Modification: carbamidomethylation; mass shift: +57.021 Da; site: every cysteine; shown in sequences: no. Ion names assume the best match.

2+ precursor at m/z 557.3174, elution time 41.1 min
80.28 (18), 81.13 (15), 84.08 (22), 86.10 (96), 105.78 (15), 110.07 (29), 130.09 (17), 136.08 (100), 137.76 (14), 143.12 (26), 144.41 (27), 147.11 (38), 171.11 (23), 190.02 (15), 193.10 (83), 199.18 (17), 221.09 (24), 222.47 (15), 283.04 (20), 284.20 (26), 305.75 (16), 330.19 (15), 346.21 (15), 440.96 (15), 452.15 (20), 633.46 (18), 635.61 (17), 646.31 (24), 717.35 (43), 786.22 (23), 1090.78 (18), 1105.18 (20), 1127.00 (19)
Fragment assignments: 147.11 = y1+, 346.21 = y3+, 646.31 = y6+, 717.35 = y7+, 171.11 = b2+, 284.20 = b3+, 130.09 = y1-NH3+, 143.12 = a2+, 84.08 = Imm-K-NH3, 86.10 = Imm-L/I
Call: GILIAGNEAQK, high, 99%
Molecular formula: C48H84N14O16; Share of listed intensity explained: 37%; Cleavages seen: 6 of 10; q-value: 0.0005; Taxon: Sparus aurata; Observed mass: 1112.620 Da

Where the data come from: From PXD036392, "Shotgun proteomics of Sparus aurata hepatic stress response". The material is from Sparus aurata. Experimental condition: material: liver; trial: hypoxia; time: 48 h. Enzymatic digestion was performed using trypsin. Measurements were performed with Q Exactive as the instrument.